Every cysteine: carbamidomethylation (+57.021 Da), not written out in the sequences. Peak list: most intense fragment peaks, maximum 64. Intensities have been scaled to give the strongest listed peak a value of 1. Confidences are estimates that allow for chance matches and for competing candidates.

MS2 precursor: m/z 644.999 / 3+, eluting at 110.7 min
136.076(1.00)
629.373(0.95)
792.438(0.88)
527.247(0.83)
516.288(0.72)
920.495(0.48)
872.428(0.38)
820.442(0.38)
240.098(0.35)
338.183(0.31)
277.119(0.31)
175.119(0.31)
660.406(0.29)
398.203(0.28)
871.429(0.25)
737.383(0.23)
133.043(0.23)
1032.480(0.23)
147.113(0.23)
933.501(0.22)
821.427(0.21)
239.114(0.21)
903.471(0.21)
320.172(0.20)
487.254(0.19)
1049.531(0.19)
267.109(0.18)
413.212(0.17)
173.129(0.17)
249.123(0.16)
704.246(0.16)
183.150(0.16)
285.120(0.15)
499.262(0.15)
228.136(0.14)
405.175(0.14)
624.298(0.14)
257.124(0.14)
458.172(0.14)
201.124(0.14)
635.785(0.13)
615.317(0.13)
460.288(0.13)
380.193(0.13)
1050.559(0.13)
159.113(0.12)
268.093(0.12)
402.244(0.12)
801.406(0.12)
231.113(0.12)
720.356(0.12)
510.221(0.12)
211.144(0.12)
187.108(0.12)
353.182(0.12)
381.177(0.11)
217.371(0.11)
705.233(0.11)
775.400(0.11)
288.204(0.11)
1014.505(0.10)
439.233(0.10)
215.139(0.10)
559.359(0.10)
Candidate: (+42.01)-QNLEPLFEQYINNLR - leaning, 80%
Assigned peaks: 136.076 imm Y; 175.119 y1; 183.150 int(PL-CO); 211.144 int(PL); 228.136 int(NL); 249.123 int(FE-CO); 257.124 a2; 267.109 b2-H2O; 268.093 b2-NH3; 277.119 int(FE); 285.120 b2; 288.204 y2; 380.193 b3-H2O; 381.177 b3-NH3; 398.203 b3; 402.244 y3; 405.175 int(FEQ); 487.254 int(EPLF); 499.262 y4-NH3; 510.221 b4-NH3; 516.288 y4; 527.247 b4; 615.317 int(PLFEQ); 624.298 b5; 629.373 y5; 720.356 b6-NH3; 737.383 b6; 792.438 y6; 903.471 y7-NH3; 920.495 y7; 1049.531 y8

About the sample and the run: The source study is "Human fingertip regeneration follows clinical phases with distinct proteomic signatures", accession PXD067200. The sample was prepared from Homo sapiens. Protein digestion was performed with trypsin. MS instrument: Q Exactive HF.